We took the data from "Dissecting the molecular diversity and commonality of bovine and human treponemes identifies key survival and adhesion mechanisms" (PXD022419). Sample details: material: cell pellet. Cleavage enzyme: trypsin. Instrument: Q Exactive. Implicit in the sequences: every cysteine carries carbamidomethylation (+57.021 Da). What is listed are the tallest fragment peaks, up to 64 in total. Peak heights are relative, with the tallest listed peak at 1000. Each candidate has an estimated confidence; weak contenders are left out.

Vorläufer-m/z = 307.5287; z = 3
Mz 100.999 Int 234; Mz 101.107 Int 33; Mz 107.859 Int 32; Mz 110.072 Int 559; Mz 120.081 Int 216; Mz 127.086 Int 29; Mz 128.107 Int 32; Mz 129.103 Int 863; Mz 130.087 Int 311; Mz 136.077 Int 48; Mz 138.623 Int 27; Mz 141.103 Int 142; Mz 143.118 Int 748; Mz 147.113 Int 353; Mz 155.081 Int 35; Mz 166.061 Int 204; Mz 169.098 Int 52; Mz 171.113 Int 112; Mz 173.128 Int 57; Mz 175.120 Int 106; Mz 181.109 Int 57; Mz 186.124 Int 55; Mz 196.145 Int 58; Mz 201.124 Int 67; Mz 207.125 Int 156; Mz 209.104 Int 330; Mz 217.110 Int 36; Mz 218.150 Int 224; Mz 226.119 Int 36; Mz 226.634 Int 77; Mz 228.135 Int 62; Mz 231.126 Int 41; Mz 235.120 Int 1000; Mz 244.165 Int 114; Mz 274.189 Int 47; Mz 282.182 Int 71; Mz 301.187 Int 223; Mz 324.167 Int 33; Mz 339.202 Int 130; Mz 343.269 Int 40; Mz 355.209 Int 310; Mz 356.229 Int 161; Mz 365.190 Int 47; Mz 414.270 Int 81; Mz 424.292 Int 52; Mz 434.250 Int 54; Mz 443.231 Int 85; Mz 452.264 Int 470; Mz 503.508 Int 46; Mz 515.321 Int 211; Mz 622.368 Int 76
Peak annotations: [(129.103, "y1-H2O"), (110.072, "immonium H"), (452.264, "y4"), (147.113, "y1"), (130.087, "y1-NH3"), (355.209, "y3"), (218.150, "y2"), (356.229, "b4"), (141.103, "b3-H2O^2+"), (339.202, "b4-NH3"), (226.634, "y4^2+"), (622.368, "y6"), (282.182, "b3-NH3"), (201.124, "y2-NH3"), (228.135, "internal GLG"), (186.124, "b2"), (434.250, "y4-H2O"), (169.098, "b2-NH3"), (101.107, "a1")]
Peptide candidates: {"KGLGLPHAK": "99%"}
Elemental formula: C42H73N13O10
Precursor error: +4.3 ppm
Intensity explained: 47%
Bond coverage: 7 of 8
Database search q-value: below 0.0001
Protein: PTS sugar transporter subunit IIA (fruA, A0A0B7GQS5)
Protein positions: 62-70
Precursor neutral mass: 919.564 Da
Order not fixed by the main ion series: K1-G2